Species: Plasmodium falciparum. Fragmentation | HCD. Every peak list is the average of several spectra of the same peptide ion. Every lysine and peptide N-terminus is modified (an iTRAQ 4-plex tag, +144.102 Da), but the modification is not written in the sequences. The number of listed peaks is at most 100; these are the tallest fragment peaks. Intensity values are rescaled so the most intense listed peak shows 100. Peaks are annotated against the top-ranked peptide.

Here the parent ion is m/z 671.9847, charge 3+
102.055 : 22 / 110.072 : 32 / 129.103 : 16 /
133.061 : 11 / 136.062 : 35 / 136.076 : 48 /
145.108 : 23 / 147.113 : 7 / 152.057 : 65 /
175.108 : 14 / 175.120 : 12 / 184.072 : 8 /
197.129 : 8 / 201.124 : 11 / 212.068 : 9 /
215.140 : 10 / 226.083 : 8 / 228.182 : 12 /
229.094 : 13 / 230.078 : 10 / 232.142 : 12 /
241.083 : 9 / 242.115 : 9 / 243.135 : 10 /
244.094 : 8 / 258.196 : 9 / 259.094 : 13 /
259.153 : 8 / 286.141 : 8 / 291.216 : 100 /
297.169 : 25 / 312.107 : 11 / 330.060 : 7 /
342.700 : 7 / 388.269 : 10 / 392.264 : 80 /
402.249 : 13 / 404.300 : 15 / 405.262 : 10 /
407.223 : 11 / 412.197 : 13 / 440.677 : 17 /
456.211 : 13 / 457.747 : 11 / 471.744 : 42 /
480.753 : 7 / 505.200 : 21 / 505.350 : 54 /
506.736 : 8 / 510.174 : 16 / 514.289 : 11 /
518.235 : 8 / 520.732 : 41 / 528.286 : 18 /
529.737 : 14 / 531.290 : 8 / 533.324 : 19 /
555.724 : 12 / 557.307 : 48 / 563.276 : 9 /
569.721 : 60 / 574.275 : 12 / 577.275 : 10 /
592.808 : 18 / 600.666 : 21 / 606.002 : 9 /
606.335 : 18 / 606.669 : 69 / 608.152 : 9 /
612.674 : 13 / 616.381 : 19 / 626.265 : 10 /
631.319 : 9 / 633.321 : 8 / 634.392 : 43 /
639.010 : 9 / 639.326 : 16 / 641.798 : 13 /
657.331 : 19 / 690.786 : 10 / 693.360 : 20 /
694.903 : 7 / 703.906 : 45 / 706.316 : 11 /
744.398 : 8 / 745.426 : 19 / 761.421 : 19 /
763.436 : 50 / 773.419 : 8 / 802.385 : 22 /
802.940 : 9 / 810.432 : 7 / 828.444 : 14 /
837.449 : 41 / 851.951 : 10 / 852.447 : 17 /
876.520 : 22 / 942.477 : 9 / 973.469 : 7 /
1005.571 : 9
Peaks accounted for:
291.216	y1
392.264	y2
505.350	y3
634.392	y4
763.436	y5
876.520	y6
1005.571	y7
703.906	y9²⁺
761.421	y10²⁺
312.107	b1
608.152	b3
440.677	b4²⁺
505.200	b5²⁺
569.721	b6²⁺
626.265	b7²⁺
690.786	b8²⁺
616.381	y4-H2O
745.426	y5-H2O
694.903	y9-H2O²⁺
802.940	y11-H3PO4²⁺
510.174	b3-H3PO4
456.211	b5-H3PO4²⁺
520.732	b6-H3PO4²⁺
577.275	b7-H3PO4²⁺
641.798	b8-H3PO4²⁺
706.316	b9-H3PO4²⁺
639.326	precursor-H3PO4³⁺
531.290	int KEE
102.055	E immonium
145.108	tag ion
Sequences that fit:
1) S[Phospho]T[Phospho]DKEEIEELTK	99%
Mods: phosphorylation on S1 and phosphorylation on T2
Elemental formula: C71[13C]9H138N17[15N]3O35P2
Monoisotopic mass: 2012.9322 Da
Explained intensity: 42%
Backbone bonds with an ion: 11 of 11
Order taken from the database: none